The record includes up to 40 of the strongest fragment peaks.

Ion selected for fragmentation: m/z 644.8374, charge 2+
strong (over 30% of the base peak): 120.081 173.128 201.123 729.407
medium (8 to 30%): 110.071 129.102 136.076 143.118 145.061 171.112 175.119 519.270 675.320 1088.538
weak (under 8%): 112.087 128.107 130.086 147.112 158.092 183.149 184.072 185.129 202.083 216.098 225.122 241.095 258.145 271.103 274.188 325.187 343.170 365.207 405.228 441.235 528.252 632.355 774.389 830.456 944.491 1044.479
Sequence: SLGSNTPINMVR 0.99
Formula: C53H93N17O18S
Precursor mass error: -0.2 ppm
Intensity explained: 70%
Species: Priestia megaterium
Order not shown by the fragments: S1-L2
What each peak is: immonium R-NH3 112.087, internal LG-CO 143.118, internal GS 145.061, y1-NH3 158.092, internal LG 171.112, a2 173.128, y1 175.119, internal SN-H2O 184.072, b2 201.123, internal SN 202.083, internal NT 216.098, b3 258.145, y2 274.188, internal PIN 325.187, y6++ 365.207, y3 405.228, y4 519.270, y5 632.355, y6 729.407, y7 830.456, y8 944.491

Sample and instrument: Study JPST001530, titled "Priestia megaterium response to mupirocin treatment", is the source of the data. Sample: Priestia megaterium NBRC 15308 = ATCC 14581. Conditions of this sample: strain: NBRC 15308 (ATCC 14581). Proteolytic enzyme: trypsin. Recorded on Q Exactive.